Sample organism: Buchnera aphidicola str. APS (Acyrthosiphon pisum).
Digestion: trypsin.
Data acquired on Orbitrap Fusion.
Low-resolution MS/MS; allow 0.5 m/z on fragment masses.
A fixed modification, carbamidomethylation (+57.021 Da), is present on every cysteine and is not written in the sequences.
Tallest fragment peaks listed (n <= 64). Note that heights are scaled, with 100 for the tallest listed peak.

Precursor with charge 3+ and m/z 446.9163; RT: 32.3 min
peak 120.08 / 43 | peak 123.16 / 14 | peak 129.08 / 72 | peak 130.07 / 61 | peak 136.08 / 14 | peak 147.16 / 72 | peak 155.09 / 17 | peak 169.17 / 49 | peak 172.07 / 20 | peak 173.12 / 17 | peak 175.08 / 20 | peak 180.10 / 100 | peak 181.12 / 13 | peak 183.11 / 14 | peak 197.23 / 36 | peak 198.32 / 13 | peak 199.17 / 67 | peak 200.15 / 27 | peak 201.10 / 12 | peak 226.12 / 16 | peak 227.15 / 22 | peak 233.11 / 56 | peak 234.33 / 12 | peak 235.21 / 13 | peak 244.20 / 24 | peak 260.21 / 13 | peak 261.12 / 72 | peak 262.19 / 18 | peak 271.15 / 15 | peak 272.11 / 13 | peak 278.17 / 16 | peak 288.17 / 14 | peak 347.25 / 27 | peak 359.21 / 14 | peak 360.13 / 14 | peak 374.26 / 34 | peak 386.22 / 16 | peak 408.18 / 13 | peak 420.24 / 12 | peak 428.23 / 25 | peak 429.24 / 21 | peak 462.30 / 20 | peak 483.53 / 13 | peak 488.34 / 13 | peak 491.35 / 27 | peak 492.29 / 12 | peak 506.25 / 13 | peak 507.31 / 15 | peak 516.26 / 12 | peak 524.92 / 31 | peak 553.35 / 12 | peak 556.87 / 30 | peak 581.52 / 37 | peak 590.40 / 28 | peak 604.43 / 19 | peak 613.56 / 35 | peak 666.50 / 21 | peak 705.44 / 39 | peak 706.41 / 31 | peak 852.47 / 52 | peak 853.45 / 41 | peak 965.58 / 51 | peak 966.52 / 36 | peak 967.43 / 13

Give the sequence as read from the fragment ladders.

Converting the precursor at m/z 446.9163 (3+) to neutral mass gives 1337.727 Da.

The y ions, taken from the C-terminus, build up from water plus a proton (19.018):
y1 147.16: +128.14 = K/Q
y2 260.21: +113.05 = L/I
y3 347.25: +87.04 = S
y4 462.30: +115.05 = D
y5 590.40: +128.10 = K/Q
y6 705.44: +115.04 = D
y7 852.47: +147.03 = F
y8 965.58: +113.11 = L/I
Going from the last y ion to the whole peptide (MH+): 373.15 = an unread stretch

The b series is read from the N-terminus and starts from a proton (1.007):
b2 227.15: +226.14 = a gap that could be E + P, or L/I + L/I
b3 374.26: +147.11 = a mass that would fit F, or M(+15.99)

That gives (226.14 Da)(147.11 Da)LFD(K/Q)DSL(K/Q); these steps do not settle the rest. Read L as L or I.

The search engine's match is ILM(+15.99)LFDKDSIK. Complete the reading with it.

226.14 = IL (calculated 226.168)
147.11 = M(+15.99) (calculated 147.035)
The whole peptide comes to 1337.726 Da, against 1337.727 measured.

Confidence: firm
Annotated peaks: 147.16 (y1) | 260.21 (y2) | 347.25 (y3) | 462.30 (y4) | 590.40 (y5) | 705.44 (y6) | 852.47 (y7) | 965.58 (y8) | 483.53 (y8 2+) | 556.87 (y9 2+) | 613.56 (y10 2+) | 227.15 (b2) | 374.26 (b3) | 129.08 (y1-H2O) | 199.17 (a2) | 120.08 (F immonium) | 966.52 (y8 isotope)